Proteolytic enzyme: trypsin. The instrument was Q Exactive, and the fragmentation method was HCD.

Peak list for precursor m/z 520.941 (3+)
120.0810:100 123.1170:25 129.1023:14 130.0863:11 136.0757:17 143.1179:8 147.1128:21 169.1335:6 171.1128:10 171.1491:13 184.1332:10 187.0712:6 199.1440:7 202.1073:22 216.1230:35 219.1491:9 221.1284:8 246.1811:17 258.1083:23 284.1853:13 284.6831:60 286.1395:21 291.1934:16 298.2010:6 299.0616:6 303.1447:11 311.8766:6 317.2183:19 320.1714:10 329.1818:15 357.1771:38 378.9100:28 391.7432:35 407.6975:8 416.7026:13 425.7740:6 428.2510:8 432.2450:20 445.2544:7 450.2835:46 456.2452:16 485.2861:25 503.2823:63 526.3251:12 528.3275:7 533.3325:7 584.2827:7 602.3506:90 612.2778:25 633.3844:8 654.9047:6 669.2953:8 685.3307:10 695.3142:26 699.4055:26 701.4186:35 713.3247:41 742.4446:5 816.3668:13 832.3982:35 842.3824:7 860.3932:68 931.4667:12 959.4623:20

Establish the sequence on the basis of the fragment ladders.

At charge 3+, a precursor m/z of 520.941 gives a neutral mass of 1559.801 Da.

y ladder, starting at 19.018 for water plus a proton, read from the C-terminus:
y1 147.1128: +128.0950 = K
y2 246.1811: +99.0683 = V
y3 317.2183: +71.0372 = A
y4 432.2450: +115.0267 = D
y5 503.2823: +71.0373 = A
y6 602.3506: +99.0683 = V
y7 701.4186: +99.0680 = V
Intact peptide (MH+) less the final y ion: 859.39 = a gap (residues unknown)

b series (read from the N-terminus; start 1.007, a proton):
b2 320.1714: +319.1641 = a mass that would fit R + Y
b4 612.2778: +292.1064 = a mass that would fit E + Y
b5 713.3247: +101.0469 = T
b6 860.3932: +147.0685 = F
b7 959.4623: +99.0691 = V

Reading, N- to C-terminus: [319.1641 Da][292.1064 Da]TFVVADAVK (unresolved stretches are given as masses).

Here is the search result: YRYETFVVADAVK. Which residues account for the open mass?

319.1641 Da is YR, whose residues add up to 319.164.
292.1064 Da is YE, whose residues add up to 292.106.
Peptide mass: 1559.798 Da (calculated).

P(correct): 0.99
Peaks accounted for: 120.08 immonium F; 129.10 y(1)-H2O; 130.09 y(1)-NH3; 136.08 immonium Y; 143.12 internal VA-CO; 147.11 y(1); 171.11 internal VA; 171.15 internal VV-CO; 187.07 internal AD; 199.14 internal VV; 246.18 y(2); 258.11 internal ADA; 286.14 internal VAD; 303.14 b(2)-NH3; 317.22 y(3); 320.17 b(2); 357.18 internal VADA; 432.25 y(4); 503.28 y(5); 584.28 a(4); 602.35 y(6); 612.28 b(4); 685.33 a(5); 695.31 b(5)-H2O; 701.42 y(7); 713.32 b(5); 832.40 a(6); 842.38 b(6)-H2O; 860.39 b(6); 931.47 a(7); 959.46 b(7)